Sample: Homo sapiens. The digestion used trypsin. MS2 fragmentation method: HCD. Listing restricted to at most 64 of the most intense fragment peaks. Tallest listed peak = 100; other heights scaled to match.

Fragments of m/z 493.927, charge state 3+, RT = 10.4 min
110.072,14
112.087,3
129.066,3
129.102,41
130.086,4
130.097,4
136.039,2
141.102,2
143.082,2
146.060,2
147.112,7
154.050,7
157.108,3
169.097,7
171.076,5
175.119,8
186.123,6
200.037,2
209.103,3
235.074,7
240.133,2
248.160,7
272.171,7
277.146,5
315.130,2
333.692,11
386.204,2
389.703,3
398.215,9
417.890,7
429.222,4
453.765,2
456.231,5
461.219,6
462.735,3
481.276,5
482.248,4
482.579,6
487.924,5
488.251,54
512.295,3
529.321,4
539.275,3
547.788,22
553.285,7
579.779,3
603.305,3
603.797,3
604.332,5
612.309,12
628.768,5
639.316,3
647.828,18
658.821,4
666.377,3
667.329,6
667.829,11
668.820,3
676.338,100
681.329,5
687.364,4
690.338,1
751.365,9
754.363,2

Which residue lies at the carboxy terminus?
Arginine, written R.

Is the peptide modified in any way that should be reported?
No modifications to list.

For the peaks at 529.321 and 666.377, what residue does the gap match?
The step is 137.056; histidine (H) has residue mass 137.059 and matches it.

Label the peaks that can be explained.
ion	m/z
y12++	676.338
precursor-NH3+++	488.251
y9++	547.788
y11++	647.828
imm H	110.072
y10++	612.309
y5++	333.692
y12-NH3++	667.829
y6++	398.215
y1	175.119
y2	272.171
b2-NH3	169.097
b2	186.123
precursor-H2O+++	487.924
y4	529.321
y5	666.377
int. GA	129.066
y7++	462.735
y10-NH3++	603.797
y6-NH3++	389.703
y4-NH3	512.295
y11-NH3++	639.316
imm R-NH3	112.087
y10-H2O++	603.305
y1-H2O	157.108
b4	386.204
b3-NH3	240.133
int. GAEG	315.130

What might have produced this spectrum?
KGAEGIEEHTRPR 99%

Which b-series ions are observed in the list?
b2 and b4.

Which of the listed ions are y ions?
y1, y2, y4, y5, y6, y7, y9, y10, y11 and y12.